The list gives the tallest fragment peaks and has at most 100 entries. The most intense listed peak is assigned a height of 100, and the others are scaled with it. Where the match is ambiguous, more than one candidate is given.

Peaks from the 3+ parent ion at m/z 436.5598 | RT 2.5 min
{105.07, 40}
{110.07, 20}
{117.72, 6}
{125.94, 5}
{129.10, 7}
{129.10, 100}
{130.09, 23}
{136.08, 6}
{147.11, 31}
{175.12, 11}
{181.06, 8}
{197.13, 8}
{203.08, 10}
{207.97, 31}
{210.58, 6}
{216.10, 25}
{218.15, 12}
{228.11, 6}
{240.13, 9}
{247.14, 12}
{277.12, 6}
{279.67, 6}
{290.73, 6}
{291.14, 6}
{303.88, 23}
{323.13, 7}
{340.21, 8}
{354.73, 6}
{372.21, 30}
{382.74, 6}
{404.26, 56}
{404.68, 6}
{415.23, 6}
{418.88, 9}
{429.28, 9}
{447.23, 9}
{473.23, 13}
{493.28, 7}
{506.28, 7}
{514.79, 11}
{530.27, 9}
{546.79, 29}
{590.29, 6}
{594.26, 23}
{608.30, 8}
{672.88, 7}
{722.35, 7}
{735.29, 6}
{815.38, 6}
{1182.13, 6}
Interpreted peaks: 129.10 -> y1-H2O | 130.09 -> y1-NH3 | 147.11 -> y1 | 216.10 -> b2 | 218.15 -> y2 | 247.14 -> y4 2+ | 415.23 -> precursor-CH4SO 3+ | 429.28 -> y4-CH4SO | 473.23 -> b4 | 493.28 -> y4 | 514.79 -> y9-CH4SO 2+ | 546.79 -> y9 2+ | 590.29 -> y5-H2O | 608.30 -> y5 | 722.35 -> y6 | 815.38 -> b7
Leading candidate: SQKEINDM(ox)KAK
Conf.: very high
Modified residues: oxidation on M8
Molecular formula: C53H94N16O20S
Precursor error: +1.9 ppm
Bonds covered: 7 of 10
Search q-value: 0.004
Protein: Cytoskeleton-associated protein 4 (CKAP4, Q07065)
Location: 262-272
Order not fixed by the main ion series: S1-Q2, K3-E4, M8-K9

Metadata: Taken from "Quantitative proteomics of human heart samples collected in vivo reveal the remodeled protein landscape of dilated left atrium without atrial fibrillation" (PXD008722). The sample analysed here came from Homo sapiens. Experimental condition: material: right atrium biopsy; clinical group: mitral valve regurgitation; fraction: 11. Proteolytic enzyme: trypsin. Data were collected with HCD fragmentation on Q Exactive.